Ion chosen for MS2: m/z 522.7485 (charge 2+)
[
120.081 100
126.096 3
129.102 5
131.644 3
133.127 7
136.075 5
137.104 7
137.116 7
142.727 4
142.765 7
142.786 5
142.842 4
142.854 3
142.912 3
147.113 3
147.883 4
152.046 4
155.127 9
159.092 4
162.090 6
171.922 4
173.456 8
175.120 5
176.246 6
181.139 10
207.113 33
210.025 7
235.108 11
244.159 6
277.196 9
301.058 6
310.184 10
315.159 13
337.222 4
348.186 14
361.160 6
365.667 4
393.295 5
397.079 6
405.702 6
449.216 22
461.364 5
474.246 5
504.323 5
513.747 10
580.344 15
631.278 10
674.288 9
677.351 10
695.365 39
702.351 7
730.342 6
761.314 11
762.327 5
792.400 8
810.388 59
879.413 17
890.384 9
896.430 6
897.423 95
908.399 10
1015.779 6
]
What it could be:
1. FSDDR(+10.01)VC(+57.02)K(+8.01)	firm
Modified residues: a heavy SILAC label on R5, carbamidomethylation on C7 and a heavy SILAC label on K8
Chemical formula: C30[13C]12H67N7[15N]6O15S
Matched intensity: 68%
Backbone bonds with an ion: 7 of 7
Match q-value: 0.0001
Source protein: Putative RNA-binding protein Luc7-like 2 (LUC7L2, Q9Y383)
Residues: 30-37
Precursor neutral mass: 1043.482 Da
Stretches of unproven order: none
Peak annotations:
- 120.081: Imm-F
- 897.423: y7
- 810.388: y6
- 695.365: y5
- 207.113: a2
- 449.216: y7²⁺
- 879.413: y7-H2O
- 580.344: y4
- 348.186: y5²⁺
- 315.159: y2
- 235.108: b2
- 631.278: b5
- 513.747: prec-H2O²⁺
- 677.351: y5-H2O
- 890.384: b7
- 155.127: y1
- 137.116: y1-H2O
- 702.351: a6
- 405.702: y6²⁺
- 730.342: b6
- 365.667: b6²⁺

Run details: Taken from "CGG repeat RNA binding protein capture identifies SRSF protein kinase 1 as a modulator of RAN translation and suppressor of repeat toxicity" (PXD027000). The analysed material came from Homo sapiens. The study captures proteins bound to CGG repeat RNA inside cells to find regulators of repeat-associated non-AUG (RAN) translation in FXTAS. HEK293T cells were SILAC-labelled, with light cells expressing a PP7-tagged AUG-nLuc control RNA, medium cells a CGG100 repeat RNA and heavy cells a GGGGCC70 repeat RNA. Tagged RNAs were pulled down via FLAG-tagged PP7 coat protein under basal conditions or after thapsigargin-induced stress, in two independent experiments. Sample conditions: strain: HEK293T; material: cells; extract: FLAG pull-down of PP7-tagged RNA. The protease here was trypsin. The measurements used Orbitrap Fusion as the mass spectrometer and HCD for fragmentation.